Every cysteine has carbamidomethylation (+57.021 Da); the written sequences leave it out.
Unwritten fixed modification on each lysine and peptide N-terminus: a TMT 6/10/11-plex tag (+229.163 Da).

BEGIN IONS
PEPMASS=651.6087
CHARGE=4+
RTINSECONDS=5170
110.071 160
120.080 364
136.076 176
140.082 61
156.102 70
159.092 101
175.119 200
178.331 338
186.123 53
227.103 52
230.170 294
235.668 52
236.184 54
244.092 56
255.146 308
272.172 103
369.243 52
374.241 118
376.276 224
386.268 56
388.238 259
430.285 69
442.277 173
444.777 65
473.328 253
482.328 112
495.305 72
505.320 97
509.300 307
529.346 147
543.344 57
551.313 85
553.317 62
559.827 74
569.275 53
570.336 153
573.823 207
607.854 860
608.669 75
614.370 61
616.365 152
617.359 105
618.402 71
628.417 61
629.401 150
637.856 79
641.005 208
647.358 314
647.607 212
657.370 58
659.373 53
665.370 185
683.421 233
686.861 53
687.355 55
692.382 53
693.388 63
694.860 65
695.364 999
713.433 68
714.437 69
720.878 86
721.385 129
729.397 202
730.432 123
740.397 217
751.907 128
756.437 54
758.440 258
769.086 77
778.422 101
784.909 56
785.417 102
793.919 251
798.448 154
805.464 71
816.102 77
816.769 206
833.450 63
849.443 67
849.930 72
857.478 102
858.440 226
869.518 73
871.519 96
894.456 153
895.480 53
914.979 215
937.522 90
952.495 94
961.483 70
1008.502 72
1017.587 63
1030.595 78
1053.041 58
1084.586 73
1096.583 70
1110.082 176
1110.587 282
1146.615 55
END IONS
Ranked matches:
1. RLFELEEQDLFRDIQGLPR [0.99]
Theoretical neutral mass: 2602.4070 Da; Mass error: -0.5 ppm; Bond coverage: 16 of 18; Protein match: EH domain-containing protein 2 (EHD2, Q9NZN4); Location: 269-287; Taxon: Homo sapiens; Neutral mass: 2602.406 Da
Peaks accounted for:
  695.364 b9++
  607.854 y10++
  120.080 F immonium
  647.358 precursor-NH3++++
  255.146 y2-NH3
  509.300 b6++
  230.170 cleaved tag
  1110.587 b16++ iso1
  388.238 b4++
  758.440 b4-NH3
  793.919 y13++
  683.421 y6
  858.440 y14++
  740.397 b16+++
  914.979 y15++
  647.607 precursor-NH3++++ iso1
  641.005 b13+++
  573.823 b7++
  729.397 y12++
  175.119 y1
  665.370 y11++
  1110.082 b16++
  442.277 y4
  798.448 y7
  570.336 y5
  629.401 b3-NH3
  721.385 b15+++
  751.907 b10++
  482.328 b2-NH3
  272.172 y2
  785.417 y13-H2O++ iso1
  871.519 b5-NH3
  952.495 b13-NH3++
  937.522 y8-NH3
  720.878 y12-NH3++
  551.313 y9++
  637.856 b8++
  1084.586 y9-NH3
  849.930 y14-NH3++
  849.443 y14-H2O++
  444.777 b5++
  1017.587 b6
  628.417 b3-H2O
  1053.041 y17++
  784.909 y13-H2O++
  386.268 b1
  244.092 QD internal

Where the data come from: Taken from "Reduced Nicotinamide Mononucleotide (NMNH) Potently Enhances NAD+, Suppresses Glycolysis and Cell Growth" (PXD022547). Species of origin: Homo sapiens. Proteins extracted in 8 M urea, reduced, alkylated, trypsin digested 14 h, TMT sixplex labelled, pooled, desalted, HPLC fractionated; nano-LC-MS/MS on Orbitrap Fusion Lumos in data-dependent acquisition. Recorded for this sample: material: cultured cells. The proteins had been digested by trypsin. Fragmentation was carried out by HCD, with Orbitrap Fusion Lumos as the instrument.